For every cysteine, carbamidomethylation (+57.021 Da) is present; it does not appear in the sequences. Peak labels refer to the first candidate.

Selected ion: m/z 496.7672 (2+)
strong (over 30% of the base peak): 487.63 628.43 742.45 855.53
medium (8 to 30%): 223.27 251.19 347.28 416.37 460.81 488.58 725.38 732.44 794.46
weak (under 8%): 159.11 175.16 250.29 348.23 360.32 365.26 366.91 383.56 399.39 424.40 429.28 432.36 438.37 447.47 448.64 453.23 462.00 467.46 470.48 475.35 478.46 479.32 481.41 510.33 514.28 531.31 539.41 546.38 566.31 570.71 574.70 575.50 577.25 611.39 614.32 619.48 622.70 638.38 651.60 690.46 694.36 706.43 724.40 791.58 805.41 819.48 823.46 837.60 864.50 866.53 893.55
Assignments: 175.16 is y1, 223.27 is a2, 251.19 is b2, 347.28 is b3-H2O, 365.26 is b3, 416.37 is y3, 487.63 is parent-H2O^2, 531.31 is y4, 577.25 is b5, 611.39 is y5-NH3, 628.43 is y5, 690.46 is b6, 724.40 is y6-H2O, 725.38 is y6-NH3, 742.45 is y6, 837.60 is y7-H2O, 855.53 is y7
Shortlist:
1. HLNPDLQR (confident)
Modified residues: none | Molecular formula: C42H69N15O13 | Precursor mass error: -0.1 ppm | Explained intensity: 69% | Bond coverage: 7 of 7 | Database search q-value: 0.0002

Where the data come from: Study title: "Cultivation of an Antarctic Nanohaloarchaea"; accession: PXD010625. Sample details: run type: fraction series; organism: Candidatus Nanohaloarchaeum antarcticus with Halorubrum lacusprofundi (enrichment co-culture); material: cells (whole cell protein extract); extract: SDS-PAGE gel slice, in-gel trypsin digest; fraction: gel slice 52-95 kDa. The protein sample was treated with trypsin for digestion. The mass spectrometer was Orbitrap Fusion Lumos. Low-resolution MS/MS; allow 0.5 m/z on fragment masses.